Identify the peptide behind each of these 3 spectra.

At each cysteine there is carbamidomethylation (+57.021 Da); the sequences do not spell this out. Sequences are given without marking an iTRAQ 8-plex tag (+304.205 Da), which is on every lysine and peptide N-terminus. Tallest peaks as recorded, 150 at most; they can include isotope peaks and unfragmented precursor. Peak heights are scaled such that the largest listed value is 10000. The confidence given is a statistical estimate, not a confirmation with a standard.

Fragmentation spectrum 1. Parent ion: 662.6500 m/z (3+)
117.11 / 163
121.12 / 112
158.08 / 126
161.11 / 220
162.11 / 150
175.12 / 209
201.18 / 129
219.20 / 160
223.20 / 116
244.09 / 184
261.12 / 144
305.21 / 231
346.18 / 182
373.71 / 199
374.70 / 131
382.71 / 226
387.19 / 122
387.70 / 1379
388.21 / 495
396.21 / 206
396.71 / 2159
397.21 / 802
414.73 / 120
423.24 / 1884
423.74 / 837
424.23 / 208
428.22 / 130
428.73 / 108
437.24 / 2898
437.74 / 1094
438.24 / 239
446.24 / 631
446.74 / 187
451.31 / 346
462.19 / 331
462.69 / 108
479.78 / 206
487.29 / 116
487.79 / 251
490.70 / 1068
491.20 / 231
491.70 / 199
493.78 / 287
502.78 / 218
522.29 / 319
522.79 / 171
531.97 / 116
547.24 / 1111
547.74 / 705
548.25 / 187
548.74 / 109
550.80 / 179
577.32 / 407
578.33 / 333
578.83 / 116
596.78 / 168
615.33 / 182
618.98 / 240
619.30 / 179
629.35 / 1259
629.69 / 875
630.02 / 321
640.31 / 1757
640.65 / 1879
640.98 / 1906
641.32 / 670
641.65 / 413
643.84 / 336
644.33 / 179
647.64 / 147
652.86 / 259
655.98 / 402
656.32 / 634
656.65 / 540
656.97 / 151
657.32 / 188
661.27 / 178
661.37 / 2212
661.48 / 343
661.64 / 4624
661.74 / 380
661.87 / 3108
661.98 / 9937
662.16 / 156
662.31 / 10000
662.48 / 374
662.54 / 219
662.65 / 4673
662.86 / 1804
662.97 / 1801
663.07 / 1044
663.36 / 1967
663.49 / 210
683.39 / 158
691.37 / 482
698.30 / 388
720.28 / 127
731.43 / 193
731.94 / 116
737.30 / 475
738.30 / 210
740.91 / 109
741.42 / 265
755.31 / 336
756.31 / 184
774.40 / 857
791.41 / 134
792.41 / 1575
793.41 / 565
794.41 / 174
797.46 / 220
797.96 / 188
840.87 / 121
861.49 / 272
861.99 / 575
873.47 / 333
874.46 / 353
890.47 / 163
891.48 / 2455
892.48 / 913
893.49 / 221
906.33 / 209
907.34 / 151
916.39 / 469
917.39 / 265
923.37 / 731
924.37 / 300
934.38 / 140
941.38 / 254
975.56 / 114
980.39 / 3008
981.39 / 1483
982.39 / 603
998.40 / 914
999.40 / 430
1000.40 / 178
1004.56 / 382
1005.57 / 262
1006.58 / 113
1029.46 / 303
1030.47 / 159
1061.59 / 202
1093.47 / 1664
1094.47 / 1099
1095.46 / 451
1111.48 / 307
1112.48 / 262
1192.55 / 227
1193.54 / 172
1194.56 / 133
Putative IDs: {"SNANTVIGGEGGGFMDR": "90%"}
Chemical formula: C75[13C]7H132N25[15N]O29S
Monoisotopic mass: 1984.9579 Da
Mass error: -15.0 ppm
Intensity explained: 9%
Bonds covered: 7 of 16
Protein match: Uncharacterized protein (PTTT1_LOCUS37578, A0A8J9SBM9)
Position in protein: 245-261
Taxon: Phaeodactylum tricornutum
Annotation:
- 175.12: y1
- 1194.56: y12
- 577.32: b3
- 691.37: b4
- 792.41: b5
- 891.48: b6
- 1004.56: b7
- 1061.59: b8
- 774.40: b5-H2O
- 873.47: b6-H2O
- 305.21: whole tag
- 117.11: reporter
- 121.12: reporter
- 793.41: b5 M+1
- 892.48: b6 M+1
- 893.49: b6 M+2
- 1005.57: b7 M+1
- 1006.58: b7 M+2

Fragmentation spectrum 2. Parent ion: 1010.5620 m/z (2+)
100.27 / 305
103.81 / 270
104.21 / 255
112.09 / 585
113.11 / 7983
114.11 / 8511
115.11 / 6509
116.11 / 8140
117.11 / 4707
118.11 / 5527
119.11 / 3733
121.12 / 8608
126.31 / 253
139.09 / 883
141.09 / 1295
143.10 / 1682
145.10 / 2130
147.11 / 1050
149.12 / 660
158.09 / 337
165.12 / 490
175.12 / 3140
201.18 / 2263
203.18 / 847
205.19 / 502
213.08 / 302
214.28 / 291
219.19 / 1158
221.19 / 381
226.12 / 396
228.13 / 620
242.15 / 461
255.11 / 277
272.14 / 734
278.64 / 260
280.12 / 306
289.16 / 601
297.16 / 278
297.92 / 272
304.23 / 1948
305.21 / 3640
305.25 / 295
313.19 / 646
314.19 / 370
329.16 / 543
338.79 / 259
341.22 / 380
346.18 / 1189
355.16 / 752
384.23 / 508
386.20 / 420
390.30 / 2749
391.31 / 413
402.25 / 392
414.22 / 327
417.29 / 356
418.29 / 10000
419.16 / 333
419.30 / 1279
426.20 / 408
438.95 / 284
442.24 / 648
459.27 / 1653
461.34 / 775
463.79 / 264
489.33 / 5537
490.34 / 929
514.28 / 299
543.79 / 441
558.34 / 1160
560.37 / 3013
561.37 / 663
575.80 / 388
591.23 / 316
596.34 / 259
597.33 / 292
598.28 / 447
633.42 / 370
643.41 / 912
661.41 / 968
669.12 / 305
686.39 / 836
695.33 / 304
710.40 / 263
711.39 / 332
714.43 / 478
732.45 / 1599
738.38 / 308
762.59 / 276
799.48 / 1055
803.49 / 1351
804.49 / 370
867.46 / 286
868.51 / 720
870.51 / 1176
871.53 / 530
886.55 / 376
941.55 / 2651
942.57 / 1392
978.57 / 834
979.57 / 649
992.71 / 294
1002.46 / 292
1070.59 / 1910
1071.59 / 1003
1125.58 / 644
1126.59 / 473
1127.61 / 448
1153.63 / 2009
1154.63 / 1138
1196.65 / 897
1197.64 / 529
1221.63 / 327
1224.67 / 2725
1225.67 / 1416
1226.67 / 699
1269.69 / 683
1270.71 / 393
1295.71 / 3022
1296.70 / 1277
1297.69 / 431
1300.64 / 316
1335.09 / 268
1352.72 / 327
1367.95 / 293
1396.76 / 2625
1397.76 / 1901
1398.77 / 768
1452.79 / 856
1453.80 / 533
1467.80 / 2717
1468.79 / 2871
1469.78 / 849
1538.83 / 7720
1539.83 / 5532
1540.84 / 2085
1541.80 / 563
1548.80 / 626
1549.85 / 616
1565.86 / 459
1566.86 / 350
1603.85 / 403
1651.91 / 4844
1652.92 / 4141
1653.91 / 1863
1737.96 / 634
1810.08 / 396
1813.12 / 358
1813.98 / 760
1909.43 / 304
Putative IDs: {"IAATAAM[Oxidation]EAALQVIGNR": "99%"}
Chemical formula: C79[13C]7H150N25[15N]O27S
Monoisotopic mass: 2019.1090 Da
Mass error: +0.2 ppm
Intensity explained: 72%
Bonds covered: 16 of 16
Protein match: ABC transporter domain-containing protein (PHATRDRAFT_27838, B7G0T6)
Position in protein: 172-188
Taxon: Phaeodactylum tricornutum
Annotation:
- 175.12: y1
- 289.16: y2
- 346.18: y3
- 459.27: y4
- 558.34: y5
- 686.39: y6
- 799.48: y7
- 870.51: y8
- 941.55: y9
- 1070.59: y10
- 418.29: b1
- 489.33: b2
- 560.37: b3
- 661.41: b4
- 732.45: b5
- 803.49: b6
- 1221.63: b10
- 158.09: y1-NH3
- 272.14: y2-NH3
- 329.16: y3-NH3
- 442.24: y4-NH3
- 1153.63: y11-CH4SO
- 1224.67: y12-CH4SO
- 1295.71: y13-CH4SO
- 1396.76: y14-CH4SO
- 1467.80: y15-CH4SO
- 1538.83: y16-CH4SO
- 643.41: b4-H2O
- 714.43: b5-H2O
- 390.30: a1
- 461.34: a2
- 633.42: a4
- 978.57: precursor-CH4SO++
- 341.22: int. LQV
- 384.23: int. AALQ
- 419.16: int. AAM[Oxidation]E
- 112.09: Imm-R-NH3
- 305.21: whole tag
- 113.11: reporter
- 114.11: reporter
- 115.11: reporter
- 116.11: reporter
- 117.11: reporter
- 118.11: reporter
- 119.11: reporter
- 121.12: reporter
- 391.31: a1 M+1
- 419.30: b1 M+1
- 490.34: b2 M+1
- 561.37: b3 M+1
- 1071.59: y10 M+1
- 1154.63: y11-CH4SO M+1
- 1225.67: y12-CH4SO M+1
- 1226.67: y12-CH4SO M+2
- 1296.70: y13-CH4SO M+1
- 1397.76: y14-CH4SO M+1
- 1468.79: y15-CH4SO M+1
- 1469.78: y15-CH4SO M+2
- 1539.83: y16-CH4SO M+1
- 1540.84: y16-CH4SO M+2

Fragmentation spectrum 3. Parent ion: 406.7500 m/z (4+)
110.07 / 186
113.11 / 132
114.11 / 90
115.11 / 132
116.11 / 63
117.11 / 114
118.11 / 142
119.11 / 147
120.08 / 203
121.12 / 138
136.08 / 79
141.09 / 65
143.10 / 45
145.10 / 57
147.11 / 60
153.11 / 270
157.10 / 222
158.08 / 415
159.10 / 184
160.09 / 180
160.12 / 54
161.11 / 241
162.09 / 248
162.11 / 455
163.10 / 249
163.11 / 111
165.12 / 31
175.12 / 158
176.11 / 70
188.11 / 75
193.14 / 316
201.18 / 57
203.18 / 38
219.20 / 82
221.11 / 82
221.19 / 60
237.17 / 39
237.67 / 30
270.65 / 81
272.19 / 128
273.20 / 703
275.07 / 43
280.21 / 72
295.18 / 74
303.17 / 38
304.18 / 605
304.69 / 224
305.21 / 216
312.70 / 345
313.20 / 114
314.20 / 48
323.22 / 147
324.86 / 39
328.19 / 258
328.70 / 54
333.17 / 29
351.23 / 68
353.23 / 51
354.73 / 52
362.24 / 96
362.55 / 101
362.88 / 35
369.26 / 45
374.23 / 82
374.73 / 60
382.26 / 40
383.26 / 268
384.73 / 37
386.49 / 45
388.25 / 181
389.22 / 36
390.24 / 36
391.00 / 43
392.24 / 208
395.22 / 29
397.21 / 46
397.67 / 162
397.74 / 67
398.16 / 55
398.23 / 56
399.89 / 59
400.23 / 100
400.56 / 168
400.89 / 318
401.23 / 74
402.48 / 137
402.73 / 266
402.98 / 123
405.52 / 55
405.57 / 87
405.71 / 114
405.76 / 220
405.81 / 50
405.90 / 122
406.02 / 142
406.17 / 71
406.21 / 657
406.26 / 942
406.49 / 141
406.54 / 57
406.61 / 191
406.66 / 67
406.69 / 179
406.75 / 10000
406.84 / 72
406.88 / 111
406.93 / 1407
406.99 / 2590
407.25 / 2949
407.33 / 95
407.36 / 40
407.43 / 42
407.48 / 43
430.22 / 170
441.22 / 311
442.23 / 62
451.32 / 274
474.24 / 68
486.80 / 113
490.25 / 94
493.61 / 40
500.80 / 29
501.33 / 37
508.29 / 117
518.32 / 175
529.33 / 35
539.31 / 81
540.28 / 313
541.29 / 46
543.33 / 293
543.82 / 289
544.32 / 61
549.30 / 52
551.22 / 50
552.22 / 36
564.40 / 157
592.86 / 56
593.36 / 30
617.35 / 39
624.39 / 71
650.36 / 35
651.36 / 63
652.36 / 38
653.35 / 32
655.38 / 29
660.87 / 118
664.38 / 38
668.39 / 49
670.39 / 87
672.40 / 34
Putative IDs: {"SFNKVHQR": "90%"}
Chemical formula: C58[13C]14H118N22[15N]2O18
Monoisotopic mass: 1622.9466 Da
Mass error: +14.9 ppm
Intensity explained: 8%
Bonds covered: 7 of 7
Protein match: 40S ribosomal protein S7 (PTTT1_LOCUS36944, A0A8J9T8U1)
Position in protein: 59-66
Taxon: Phaeodactylum tricornutum
Annotation:
- 175.12: y1
- 303.17: y2
- 362.55: y6+++
- 392.24: b1
- 539.31: b2
- 653.35: b3
- 543.33: b4++
- 592.86: b5++
- 402.48: precursor-NH3++++
- 110.07: Imm-H
- 305.21: whole tag
- 113.11: reporter
- 114.11: reporter
- 115.11: reporter
- 116.11: reporter
- 117.11: reporter
- 118.11: reporter
- 119.11: reporter
- 121.12: reporter
- 402.73: precursor-NH3++++ M+1
- 593.36: b5++ M+1

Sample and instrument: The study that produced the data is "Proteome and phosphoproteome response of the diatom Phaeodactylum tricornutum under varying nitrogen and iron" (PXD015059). The sample originates from Phaeodactylum tricornutum. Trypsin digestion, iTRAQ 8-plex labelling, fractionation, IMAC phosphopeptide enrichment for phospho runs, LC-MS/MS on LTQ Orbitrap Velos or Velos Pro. The protease here was trypsin. Data were collected on LTQ Orbitrap Velos.